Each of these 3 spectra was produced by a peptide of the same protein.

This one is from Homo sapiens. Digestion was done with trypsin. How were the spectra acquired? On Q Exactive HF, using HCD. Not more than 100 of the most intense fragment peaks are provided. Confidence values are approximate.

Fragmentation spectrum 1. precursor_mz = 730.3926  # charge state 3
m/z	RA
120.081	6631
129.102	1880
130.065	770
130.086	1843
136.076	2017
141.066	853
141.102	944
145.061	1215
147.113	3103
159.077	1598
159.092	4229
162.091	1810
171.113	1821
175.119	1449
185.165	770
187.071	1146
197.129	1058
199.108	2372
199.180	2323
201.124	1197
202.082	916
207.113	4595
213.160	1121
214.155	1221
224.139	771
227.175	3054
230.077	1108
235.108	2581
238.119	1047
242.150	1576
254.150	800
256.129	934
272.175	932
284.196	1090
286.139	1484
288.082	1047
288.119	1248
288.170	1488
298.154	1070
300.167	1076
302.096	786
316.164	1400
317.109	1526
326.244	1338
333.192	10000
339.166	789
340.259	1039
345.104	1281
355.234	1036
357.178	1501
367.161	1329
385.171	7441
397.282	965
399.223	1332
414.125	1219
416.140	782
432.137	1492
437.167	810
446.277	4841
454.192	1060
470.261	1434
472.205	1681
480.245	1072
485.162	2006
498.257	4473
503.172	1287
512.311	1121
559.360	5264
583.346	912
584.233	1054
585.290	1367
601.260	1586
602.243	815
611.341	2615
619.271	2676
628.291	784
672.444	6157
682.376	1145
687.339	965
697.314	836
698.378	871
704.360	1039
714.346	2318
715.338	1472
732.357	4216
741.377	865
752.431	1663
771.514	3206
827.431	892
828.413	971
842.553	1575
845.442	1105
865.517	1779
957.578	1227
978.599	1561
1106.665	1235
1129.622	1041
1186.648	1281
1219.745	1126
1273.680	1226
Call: FSPTGEILASGGDDAVILLWK, secure
Assigned peaks: 120.081 -> F immonium | 129.102 -> y1-H2O | 130.086 -> y1-NH3 | 141.066 -> internal TG-H2O | 145.061 -> internal SG | 147.113 -> y1 | 159.077 -> internal TG | 159.092 -> W immonium | 171.113 -> internal AV | 185.165 -> internal VI-CO | 187.071 -> internal GE | 199.108 -> internal PT | 199.180 -> internal IL-CO | 202.082 -> internal SGG | 207.113 -> a2 | 213.160 -> internal VI | 227.175 -> internal IL | 230.077 -> internal GGD | 235.108 -> b2 | 238.119 -> internal PTG-H2O | 256.129 -> internal PTG | 284.196 -> internal AVI | 286.139 -> internal SPT | 288.082 -> internal GDD | 288.119 -> internal TGE | 302.096 -> internal DDA | 316.164 -> y2-NH3 | 317.109 -> internal SGGD | 326.244 -> internal VIL | 333.192 -> y2 | 340.259 -> internal ILL | 345.104 -> internal GGDD | 385.171 -> internal PTGE | 397.282 -> internal AVIL | 399.223 -> internal DAVI | 446.277 -> y3 | 498.257 -> internal PTGEI | 559.360 -> y4 | 601.260 -> b6-H2O | 611.341 -> internal PTGEIL | 619.271 -> b6 | 672.444 -> y5 | 704.360 -> a7 | 714.346 -> b7-H2O | 732.357 -> b7 | 771.514 -> y6 | 827.431 -> b8-H2O | 842.553 -> y7 | 845.442 -> b8 | 957.578 -> y8 | 1129.622 -> y10 | 1186.648 -> y11 | 1273.680 -> y12

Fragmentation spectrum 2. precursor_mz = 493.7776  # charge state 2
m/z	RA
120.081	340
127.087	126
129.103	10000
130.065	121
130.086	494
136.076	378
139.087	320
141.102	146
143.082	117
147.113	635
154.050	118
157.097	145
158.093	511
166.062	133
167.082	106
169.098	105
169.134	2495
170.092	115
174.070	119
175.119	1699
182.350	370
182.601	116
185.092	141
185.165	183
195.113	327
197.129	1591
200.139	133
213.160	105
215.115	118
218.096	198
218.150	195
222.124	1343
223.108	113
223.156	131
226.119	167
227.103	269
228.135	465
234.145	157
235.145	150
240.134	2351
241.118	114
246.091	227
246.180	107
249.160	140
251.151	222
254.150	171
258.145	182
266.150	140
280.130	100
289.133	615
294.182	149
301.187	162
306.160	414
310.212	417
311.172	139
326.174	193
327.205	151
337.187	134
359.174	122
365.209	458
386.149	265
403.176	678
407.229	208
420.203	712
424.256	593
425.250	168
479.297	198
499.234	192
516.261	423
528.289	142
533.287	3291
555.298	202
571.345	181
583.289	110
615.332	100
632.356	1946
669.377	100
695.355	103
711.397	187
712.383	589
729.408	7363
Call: EKPVLNMR, secure
Assigned peaks: 158.093 -> y1-NH3 | 169.134 -> internal PV-CO | 175.119 -> y1 | 185.165 -> internal VL-CO | 197.129 -> internal PV | 200.139 -> internal LN-CO | 213.160 -> internal VL | 218.096 -> internal NM-CO | 228.135 -> internal LN | 240.134 -> b2-H2O | 241.118 -> b2-NH3 | 246.091 -> internal NM | 258.145 -> b2 | 289.133 -> y2-NH3 | 306.160 -> y2 | 310.212 -> internal PVL | 327.205 -> a3 | 337.187 -> b3-H2O | 359.174 -> internal LNM | 365.209 -> y6++ | 403.176 -> y3-NH3 | 420.203 -> y3 | 424.256 -> internal PVLN | 516.261 -> y4-NH3 | 533.287 -> y4 | 555.298 -> internal PVLNM | 615.332 -> y5-NH3 | 632.356 -> y5 | 712.383 -> y6-NH3 | 729.408 -> y6

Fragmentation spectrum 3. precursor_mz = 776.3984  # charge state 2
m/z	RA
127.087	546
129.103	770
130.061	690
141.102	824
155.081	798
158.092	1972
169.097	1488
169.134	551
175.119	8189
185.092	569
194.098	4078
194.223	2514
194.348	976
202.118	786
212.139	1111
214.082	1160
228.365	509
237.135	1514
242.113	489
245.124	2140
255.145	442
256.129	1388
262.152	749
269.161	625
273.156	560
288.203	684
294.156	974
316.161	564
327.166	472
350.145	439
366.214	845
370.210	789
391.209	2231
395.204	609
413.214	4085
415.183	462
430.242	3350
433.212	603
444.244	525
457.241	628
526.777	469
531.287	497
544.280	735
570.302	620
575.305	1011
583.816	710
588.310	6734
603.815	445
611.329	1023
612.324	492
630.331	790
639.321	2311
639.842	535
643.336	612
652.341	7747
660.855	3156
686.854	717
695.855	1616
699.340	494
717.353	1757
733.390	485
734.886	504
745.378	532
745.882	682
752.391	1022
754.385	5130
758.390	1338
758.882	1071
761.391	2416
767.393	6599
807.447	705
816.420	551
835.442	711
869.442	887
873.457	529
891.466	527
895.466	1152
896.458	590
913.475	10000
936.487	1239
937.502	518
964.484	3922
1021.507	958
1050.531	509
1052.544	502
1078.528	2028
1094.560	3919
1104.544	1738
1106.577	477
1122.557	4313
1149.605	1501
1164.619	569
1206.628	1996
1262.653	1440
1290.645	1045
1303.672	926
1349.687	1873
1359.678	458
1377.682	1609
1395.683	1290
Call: GSSPGPRPVEGTPASR, secure
Assigned peaks: 127.087 -> internal PG-CO | 141.102 -> internal PA-CO | 155.081 -> internal PG | 158.092 -> y1-NH3 | 169.097 -> internal PA | 175.119 -> y1 | 185.092 -> internal SP | 214.082 -> b3-H2O | 242.113 -> internal SPG | 245.124 -> y2-NH3 | 256.129 -> internal GTP | 262.152 -> y2 | 316.161 -> y3-NH3 | 327.166 -> internal GTPA | 413.214 -> y4-NH3 | 430.242 -> y4 | 457.241 -> y9++ | 526.777 -> y10-NH3++ | 531.287 -> y5 | 570.302 -> y6-H2O | 575.305 -> y11-NH3++ | 583.816 -> y11++ | 588.310 -> y6 | 603.815 -> y12-NH3++ | 611.329 -> a7 | 612.324 -> y12++ | 639.321 -> b7 | 652.341 -> y13-NH3++ | 660.855 -> y13++ | 695.855 -> y14-NH3++ | 699.340 -> y7-H2O | 717.353 -> y7 | 767.393 -> precursor-H2O++ | 807.447 -> a9 | 816.420 -> y8 | 835.442 -> b9 | 895.466 -> y9-H2O | 913.475 -> y9 | 936.487 -> a10 | 964.484 -> b10 | 1021.507 -> b11 | 1052.544 -> y10-NH3 | 1094.560 -> a12 | 1104.544 -> b12-H2O | 1122.557 -> b12 | 1149.605 -> y11-NH3 | 1206.628 -> y12-NH3 | 1262.653 -> a14 | 1290.645 -> b14 | 1303.672 -> y13-NH3 | 1349.687 -> a15 | 1359.678 -> b15-H2O | 1377.682 -> b15

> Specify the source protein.
Chromatin assembly factor 1 subunit B (CHAF1B, Q13112).

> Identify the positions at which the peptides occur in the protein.
FSPTGEILASGGDDAVILLWK (74-94), EKPVLNMR (386-393), GSSPGPRPVEGTPASR (408-423).

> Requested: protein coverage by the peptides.
8% of the protein: 45 of 559 residues.